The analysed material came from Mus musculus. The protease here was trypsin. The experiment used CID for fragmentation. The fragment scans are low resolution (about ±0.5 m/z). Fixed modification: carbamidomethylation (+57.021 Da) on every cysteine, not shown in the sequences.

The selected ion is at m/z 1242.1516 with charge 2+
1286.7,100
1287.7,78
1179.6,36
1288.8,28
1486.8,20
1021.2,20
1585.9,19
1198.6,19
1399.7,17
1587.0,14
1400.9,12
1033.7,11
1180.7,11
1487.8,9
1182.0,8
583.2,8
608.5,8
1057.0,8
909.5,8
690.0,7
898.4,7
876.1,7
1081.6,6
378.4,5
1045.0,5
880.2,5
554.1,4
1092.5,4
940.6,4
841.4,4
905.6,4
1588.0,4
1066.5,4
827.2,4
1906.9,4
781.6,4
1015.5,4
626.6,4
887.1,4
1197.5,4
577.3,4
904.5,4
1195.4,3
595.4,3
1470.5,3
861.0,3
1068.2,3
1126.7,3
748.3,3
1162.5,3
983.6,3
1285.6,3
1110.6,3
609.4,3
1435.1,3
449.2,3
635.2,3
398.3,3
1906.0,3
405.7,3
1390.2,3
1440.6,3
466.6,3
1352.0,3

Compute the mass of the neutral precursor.
2482.289 Da, from (m/z − 1.00728) × 2.

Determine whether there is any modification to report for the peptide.
Yep: a heavy SILAC label on K25.

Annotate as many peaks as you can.
449.2 [y5]; 577.3 [y6 +Q]; 904.5 [y9 +VDI]; 1033.7 [y10 +E]; 595.4 [y12^2+ +GV]; 1286.7 [y13 +P]; 1399.7 [y14 +L]; 1486.8 [y15 +S]; 1585.9 [y16 +V]; 898.4 [b9]; 1197.5 [b12 +VSL]; 1906.9 [b19]; 1015.5 [y10-H2O]; 1066.5 [b11-H2O]; 1179.6 [b12-H2O]; 1180.7 [b12-H2O 13C]; 1287.7 [y13 13C]; 1400.9 [y14 13C]; 1487.8 [y15 13C]; 1587.0 [y16 13C]

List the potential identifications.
{"GEVSAPDLEVSLPGVEVDIQAPGAK(+6)": 0.99}

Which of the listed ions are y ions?
y5, y6, y9, y10, y12, y13, y14, y15 and y16.

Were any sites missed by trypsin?
None.

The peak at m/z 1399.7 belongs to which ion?
The peak at m/z 1399.7 comes from y14, that is, the last 14 residues (LPGVEVDIQAPGAK), charge 1+.

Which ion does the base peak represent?
For m/z 1286.7, the assignment is y13: the last 13 residues (PGVEVDIQAPGAK), charge 1+.